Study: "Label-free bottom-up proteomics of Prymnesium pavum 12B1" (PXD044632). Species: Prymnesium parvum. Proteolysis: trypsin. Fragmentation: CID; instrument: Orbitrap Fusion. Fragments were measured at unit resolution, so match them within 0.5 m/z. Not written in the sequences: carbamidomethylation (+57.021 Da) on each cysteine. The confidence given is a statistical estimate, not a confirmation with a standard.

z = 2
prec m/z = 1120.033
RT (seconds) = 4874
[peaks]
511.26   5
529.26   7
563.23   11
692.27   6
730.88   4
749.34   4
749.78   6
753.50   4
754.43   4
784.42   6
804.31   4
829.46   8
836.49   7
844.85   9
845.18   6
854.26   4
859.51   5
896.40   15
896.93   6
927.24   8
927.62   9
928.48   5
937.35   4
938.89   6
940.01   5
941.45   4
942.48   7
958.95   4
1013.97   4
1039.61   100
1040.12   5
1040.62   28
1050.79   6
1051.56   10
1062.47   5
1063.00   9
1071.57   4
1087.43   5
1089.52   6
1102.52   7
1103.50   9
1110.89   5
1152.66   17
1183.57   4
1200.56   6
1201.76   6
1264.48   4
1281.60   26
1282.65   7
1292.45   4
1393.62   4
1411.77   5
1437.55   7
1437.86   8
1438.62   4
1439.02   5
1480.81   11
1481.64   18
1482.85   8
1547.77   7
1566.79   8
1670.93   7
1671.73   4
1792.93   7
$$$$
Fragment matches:
* 563.23 = y5
* 692.27 = y6 +E
* 829.46 = y7 +H
* 942.48 = y8 +L
* 1039.61 = y9 +P
* 1152.66 = y10 +I
* 1281.60 = y11 +E
* 1437.86 = y13 +GV
* 1566.79 = y14 +E
* 896.40 = y16++ +PQ
* 1063.00 = y20++
* 859.51 = b9
* 1087.43 = b11 +VE
* 1200.56 = b12 +I
* 1547.77 = b15 +PLH
* 941.45 = b10-NH3
* 1183.57 = b12-NH3
* 1393.62 = b14-NH3
* 1282.65 = y11 M+1
Call: DASSSPQEGVEIPLHETMGVR 99%
Mods: none | Formula: C93H151N27O35S | Calculated monoisotopic mass: 2238.0587 Da | Explained intensity: 46% | Bond coverage: 12 of 20 | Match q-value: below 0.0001 | From protein: Calmodulin (AB1Y20_022751, A0AB34JJV4) | Organism: Prymnesium parvum | Residues whose order the peaks leave open: A2-S5, P6-Q7, T17-R21